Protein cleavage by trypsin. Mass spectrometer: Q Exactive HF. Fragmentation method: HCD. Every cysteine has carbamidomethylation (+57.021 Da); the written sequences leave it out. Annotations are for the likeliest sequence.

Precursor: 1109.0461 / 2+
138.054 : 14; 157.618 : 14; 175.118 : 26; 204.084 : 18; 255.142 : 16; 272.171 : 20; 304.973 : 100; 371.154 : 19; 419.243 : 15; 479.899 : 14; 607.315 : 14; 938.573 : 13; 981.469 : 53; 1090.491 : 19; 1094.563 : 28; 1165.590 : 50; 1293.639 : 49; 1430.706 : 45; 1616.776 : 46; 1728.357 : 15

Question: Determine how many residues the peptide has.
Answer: Its length is 20 residues.

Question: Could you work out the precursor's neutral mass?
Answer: 2216.078 Da, where the mass equals 2 times (m/z − 1.00728).

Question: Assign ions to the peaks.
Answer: 981.469 y8, 1165.590 y10, 1293.639 y11, 1616.776 y14, 1430.706 y12, 1094.563 y9, 175.118 y1, 272.171 y2, 371.154 b4-H2O, 255.142 y2-NH3, 419.243 y3, 607.315 y5

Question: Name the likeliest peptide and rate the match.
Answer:
* EATSVLGEHQALCTITSFPR	0.99

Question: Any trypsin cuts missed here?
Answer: Count: 0.

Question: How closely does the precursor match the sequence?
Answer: Calculated m/z: 1109.0521; error: -5.4 ppm.

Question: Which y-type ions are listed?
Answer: y1, y2, y3, y5, y8, y9, y10, y11, y12 and y14.

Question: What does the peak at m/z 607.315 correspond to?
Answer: m/z 607.315 is assigned as y5, that is, the last 5 residues (TSFPR), charge 1+.